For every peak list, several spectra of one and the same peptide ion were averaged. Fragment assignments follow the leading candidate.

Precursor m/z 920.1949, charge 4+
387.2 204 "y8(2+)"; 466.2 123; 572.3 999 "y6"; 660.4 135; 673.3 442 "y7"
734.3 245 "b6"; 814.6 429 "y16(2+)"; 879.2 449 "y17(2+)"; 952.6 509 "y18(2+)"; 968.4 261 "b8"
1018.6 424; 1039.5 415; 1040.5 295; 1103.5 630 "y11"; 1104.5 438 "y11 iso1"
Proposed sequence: VWAETFYAMAENN[+0.9840]VM[+15.9949]FEGILLKPSM[+15.9949]VTPGAEAK [long shot]; or VWAETFYAMAEN[+0.9840]NVM[+15.9949]FEGILLKPSM[+15.9949]VTPGAEAK [long shot]; or VWAETFYAM[+15.9949]AEN[+0.9840]NVMFEGILLKPSM[+15.9949]VTPGAEAK [long shot]

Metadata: Origin (species): Zea mays. Fragmentation was done with HCD. Fragment tolerance: 0.5 m/z.